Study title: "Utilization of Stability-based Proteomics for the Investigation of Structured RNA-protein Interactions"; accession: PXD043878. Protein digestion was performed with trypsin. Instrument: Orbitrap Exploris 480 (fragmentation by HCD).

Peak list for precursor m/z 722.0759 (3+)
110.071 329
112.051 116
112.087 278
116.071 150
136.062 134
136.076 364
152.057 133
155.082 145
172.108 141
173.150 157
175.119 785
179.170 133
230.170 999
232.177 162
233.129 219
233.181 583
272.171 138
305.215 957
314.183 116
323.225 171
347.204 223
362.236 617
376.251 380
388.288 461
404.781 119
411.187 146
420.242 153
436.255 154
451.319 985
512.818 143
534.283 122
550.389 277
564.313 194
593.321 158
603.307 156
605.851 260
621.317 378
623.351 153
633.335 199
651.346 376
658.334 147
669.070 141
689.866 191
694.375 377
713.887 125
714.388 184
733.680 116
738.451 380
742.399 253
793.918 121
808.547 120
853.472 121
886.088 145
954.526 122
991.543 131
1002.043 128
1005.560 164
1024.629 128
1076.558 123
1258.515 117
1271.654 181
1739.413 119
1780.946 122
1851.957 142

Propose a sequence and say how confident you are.
1) (tmtpro)-AK(tmtpro)TN(deam)ADTDGMVK(tmtpro): very high

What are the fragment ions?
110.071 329 ?
112.051 116 ?
112.087 278 ?
116.071 150 ?
136.062 134 ?
136.076 364 ?
152.057 133 ?
155.082 145 ?
172.108 141 ?
173.150 157 ?
175.119 785 ?
179.170 133 ?
230.170 999 ?
232.177 162 ?
233.129 219 ?
233.181 583 ?
272.171 138 ?
305.215 957 cleaved tag
314.183 116 ?
323.225 171 ?
347.204 223 ?
362.236 617 ?
376.251 380 b1
388.288 461 ?
404.781 119 b2^2+
411.187 146 ?
420.242 153 ?
436.255 154 ?
451.319 985 y1
512.818 143 b4^2+
534.283 122 ?
550.389 277 y2
564.313 194 ?
593.321 158 ?
603.307 156 ?
605.851 260 b6^2+
621.317 378 ?
623.351 153 ?
633.335 199 ?
651.346 376 ?
658.334 147 ?
669.070 141 ?
689.866 191 ?
694.375 377 ?
713.887 125 b8^2+
714.388 184 b8^2+ 13C
733.680 116 ?
738.451 380 y4
742.399 253 b9^2+
793.918 121 ?
808.547 120 b2
853.472 121 y5
886.088 145 ?
954.526 122 y6
991.543 131 ?
1002.043 128 ?
1005.560 164 ?
1024.629 128 b4
1076.558 123 ?
1258.515 117 ?
1271.654 181 ?
1739.413 119 ?
1780.946 122 ?
1851.957 142 ?

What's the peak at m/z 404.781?
Assignment for m/z 404.781: b2^2+, i.e. the first 2 residues (AK), charge 2+.

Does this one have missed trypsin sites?
Missed sites: 1, after K2.